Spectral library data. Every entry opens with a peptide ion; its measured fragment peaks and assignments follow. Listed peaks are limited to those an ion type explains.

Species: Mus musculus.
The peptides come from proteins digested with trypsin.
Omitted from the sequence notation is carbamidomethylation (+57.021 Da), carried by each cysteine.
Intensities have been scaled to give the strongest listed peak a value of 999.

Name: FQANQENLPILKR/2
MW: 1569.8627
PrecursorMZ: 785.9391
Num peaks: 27
101.071 61 immonium Q
120.081 999 immonium F
175.119 351 y1
259.108 183 b2-NH3
276.134 681 b2
303.213 140 y2
314.146 72 int QAN
347.170 181 b3
416.297 147 y3
461.213 81 b4
626.435 605 y5
648.377 89 y11++
703.898 80 y12-NH3++
704.393 86 y12-NH3++ isotope
739.519 132 y6
777.434 54 precursor-NH3++
853.561 257 y7
982.604 246 y8
983.609 254 y8 isotope
1093.649 61 y9-NH3
1110.666 150 y9
1111.665 176 y9 isotope
1224.706 174 y10
1225.710 225 y10 isotope
1278.719 73 y11-NH3
1279.719 112 y11-NH3 isotope
1295.745 283 y11
Match confidence: 99%